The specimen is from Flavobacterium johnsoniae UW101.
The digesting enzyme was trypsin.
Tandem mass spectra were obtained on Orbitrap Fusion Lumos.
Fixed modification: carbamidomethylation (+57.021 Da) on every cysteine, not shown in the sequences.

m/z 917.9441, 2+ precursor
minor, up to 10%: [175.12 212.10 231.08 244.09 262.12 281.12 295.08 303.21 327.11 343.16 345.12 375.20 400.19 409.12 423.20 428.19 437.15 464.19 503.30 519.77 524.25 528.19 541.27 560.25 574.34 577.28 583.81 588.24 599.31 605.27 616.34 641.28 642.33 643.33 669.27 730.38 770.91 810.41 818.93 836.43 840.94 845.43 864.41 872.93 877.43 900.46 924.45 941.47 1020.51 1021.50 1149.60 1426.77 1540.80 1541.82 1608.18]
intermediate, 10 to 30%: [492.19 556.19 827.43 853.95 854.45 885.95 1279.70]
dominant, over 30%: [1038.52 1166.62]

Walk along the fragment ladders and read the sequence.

The precursor has m/z 917.9441 and charge 2+, which gives a neutral mass of 1833.874 Da.

Start at 19.018 (water plus a proton) and follow the y series from the C-terminus:
y1 175.12: +156.10 = R
y2 303.21: +128.09 = K
y(n) 616.34: +313.13 = a gap, left open
y(n) 730.38: +114.04 = N
y(n) 827.43: +97.05 = P
y(n) 941.47: +114.04 = N
y(n) 1038.52: +97.05 = P
y(n) 1166.62: +128.10 = K
y(n) 1279.70: +113.08 = L/I
y(n) 1426.77: +147.07 = F
y(n) 1540.80: +114.03 = N
MH+ - last y ion: 294.08 = maybe M(+15.99) + M(+15.99)

b series | from N-terminus | start H+ (1.007):
b2 295.08: +294.07 = maybe M(+15.99) + M(+15.99)
b3 409.12: +114.04 = N
b4 556.19: +147.07 = F
b5 669.27: +113.08 = L/I

Combined: <294.07>NFLKPNPN<313.13>KR. These steps give only the mass of each gap. I and L are not distinguished.

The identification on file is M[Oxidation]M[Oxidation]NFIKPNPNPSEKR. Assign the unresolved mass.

M[Oxidation]M[Oxidation] accounts for the 294.07 gap (calc. 294.071).
PSE accounts for the 313.13 gap (calc. 313.127).
Whole peptide: calculated 1833.887 Da, measured 1833.874.

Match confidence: near certain
Labelled peaks: 175.12 y1 | 303.21 y2 | 616.34 y5 | 730.38 y6 | 827.43 y7 | 941.47 y8 | 1038.52 y9 | 519.77 y9^2+ | 1166.62 y10 | 583.81 y10^2+ | 1279.70 y11 | 1426.77 y12 | 1540.80 y13 | 770.91 y13^2+ | 295.08 b2 | 409.12 b3 | 556.19 b4 | 669.27 b5 | 599.31 y5-NH3 | 810.41 y7-NH3 | 924.45 y8-NH3 | 1020.51 y9-H2O | 1021.50 y9-NH3 | 1149.60 y10-NH3 | 231.08 b2-CH4SO | 345.12 b3-CH4SO | 492.19 b4-CH4SO | 605.27 b5-CH4SO | 528.19 a4 | 641.28 a5 | 885.95 precursor-CH4SO^2+ | 212.10 internal PN | 262.12 internal NF | 375.20 internal NFI | 423.20 internal PNPN | 1541.82 y13 M+1